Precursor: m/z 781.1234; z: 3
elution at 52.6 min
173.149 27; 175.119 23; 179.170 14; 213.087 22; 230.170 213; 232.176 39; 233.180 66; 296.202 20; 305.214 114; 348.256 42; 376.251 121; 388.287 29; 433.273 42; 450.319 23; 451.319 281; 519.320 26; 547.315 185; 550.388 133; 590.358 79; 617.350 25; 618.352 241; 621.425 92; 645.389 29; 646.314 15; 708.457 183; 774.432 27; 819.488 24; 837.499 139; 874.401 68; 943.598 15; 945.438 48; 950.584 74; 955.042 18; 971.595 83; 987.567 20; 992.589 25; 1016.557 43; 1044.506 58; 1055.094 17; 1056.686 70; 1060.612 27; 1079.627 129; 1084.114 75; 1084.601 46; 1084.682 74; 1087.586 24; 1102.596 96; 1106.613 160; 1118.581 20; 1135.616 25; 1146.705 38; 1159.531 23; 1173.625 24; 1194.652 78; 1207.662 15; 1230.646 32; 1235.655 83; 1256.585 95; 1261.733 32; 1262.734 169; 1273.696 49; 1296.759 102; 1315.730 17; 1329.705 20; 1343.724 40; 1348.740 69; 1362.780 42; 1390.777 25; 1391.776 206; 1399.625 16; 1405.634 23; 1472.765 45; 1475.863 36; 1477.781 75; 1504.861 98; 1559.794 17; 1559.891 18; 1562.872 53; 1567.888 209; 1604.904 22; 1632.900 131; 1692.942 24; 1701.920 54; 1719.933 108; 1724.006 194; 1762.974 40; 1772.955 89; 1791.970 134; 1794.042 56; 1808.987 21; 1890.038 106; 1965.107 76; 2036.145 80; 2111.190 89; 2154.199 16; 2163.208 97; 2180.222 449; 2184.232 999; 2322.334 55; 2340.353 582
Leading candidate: (tmtpro)-AGNAPK(tmtpro)DEIESAVK(tmtpro), probability 99%
Modified residues: a TMTpro tag on the N-terminus, a TMTpro tag on K6 and a TMTpro tag on K14 | Calculated monoisotopic mass: 2340.3471 Da | Error: +0.6 ppm | Matched intensity: 34% | Backbone bonds with an ion: 12 of 13 | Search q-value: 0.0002 | Measured neutral mass: 2340.348 Da | Order not shown by the fragments: P5-K6
Peak labels: 305.214 whole tag; 348.256 a1; 376.251 b1; 433.273 b2; 451.319 y1; 519.320 a3; 547.315 b3; 550.388 y2; 590.358 a4; 618.352 b4; 621.425 y3; 645.389 internal-PK(tmtpro)D; 708.457 y4; 774.432 internal-PK(tmtpro)DE; 819.488 y5-H2O; 837.499 y5; 950.584 y6; 955.042 y12²⁺; 1016.557 internal-PK(tmtpro)DEIE; 1079.627 y7; 1194.652 y8; 1262.734 b7; 1391.776 b8; 1504.861 b9; 1724.006 y10; 1791.970 b12

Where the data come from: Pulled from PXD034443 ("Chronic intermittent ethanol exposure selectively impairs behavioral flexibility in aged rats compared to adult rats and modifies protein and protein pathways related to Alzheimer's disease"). The sample was sourced from Rattus norvegicus. Recorded for this sample: material: hippocampus; time: young adult (8 weeks old at start); tmt mix: ethanol gavage and water gavage rats; fraction: 24. Protein digestion was performed with trypsin. These spectra were measured on Q Exactive HF.